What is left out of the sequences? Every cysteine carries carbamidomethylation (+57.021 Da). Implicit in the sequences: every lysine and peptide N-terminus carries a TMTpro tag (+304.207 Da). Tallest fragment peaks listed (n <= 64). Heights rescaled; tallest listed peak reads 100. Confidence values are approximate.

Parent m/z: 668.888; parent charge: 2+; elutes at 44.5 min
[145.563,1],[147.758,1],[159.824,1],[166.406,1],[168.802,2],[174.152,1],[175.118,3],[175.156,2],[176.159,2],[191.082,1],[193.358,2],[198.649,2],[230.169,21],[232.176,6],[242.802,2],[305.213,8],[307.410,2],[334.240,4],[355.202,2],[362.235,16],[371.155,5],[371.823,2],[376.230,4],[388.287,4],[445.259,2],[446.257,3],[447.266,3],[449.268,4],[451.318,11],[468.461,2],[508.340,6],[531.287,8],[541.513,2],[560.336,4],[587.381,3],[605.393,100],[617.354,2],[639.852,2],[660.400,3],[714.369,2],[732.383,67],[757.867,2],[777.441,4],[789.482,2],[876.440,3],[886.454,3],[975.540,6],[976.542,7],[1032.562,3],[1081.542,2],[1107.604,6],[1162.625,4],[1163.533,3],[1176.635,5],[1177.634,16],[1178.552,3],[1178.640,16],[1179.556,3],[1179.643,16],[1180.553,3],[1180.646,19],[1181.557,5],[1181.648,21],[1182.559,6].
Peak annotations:
  451.318 y1 +K
  508.340 y2 +G
  605.393 y3 +P
  777.441 y5 +GD
  975.540 y7 +PT
  362.235 b1 +G
  560.336 b3 +PT
  617.354 b4 +G
  732.383 b5 +D
  886.454 b7 +PG
  587.381 y3-H2O
  714.369 b5-H2O
  334.240 a1
  371.155 internal PTGD
  305.213 intact tag
  976.542 y7 isotope
Proposed sequence: GPTGDPGK
Probability correct: 98%
Close rivals: n/a
Molecular formula: C46[13C]14H99N11[15N]4O18 | Calculated monoisotopic mass: 1335.7644 Da | Cleavages seen: 6 of 7 | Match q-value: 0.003 | Protein's organism: Homo sapiens | Observed mass: 1335.761 Da | Residues whose order the peaks leave open: P2-T3

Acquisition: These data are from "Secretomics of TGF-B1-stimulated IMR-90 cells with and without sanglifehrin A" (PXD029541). Taxonomy: Homo sapiens. Experimental condition: strain: IMR-90; material: lung fibroblast culture supernatant (secretome); method: TMT multiplexed, Orbitrap Fusion Lumos; extract: tryptic peptides. The peptides result from digestion with trypsin.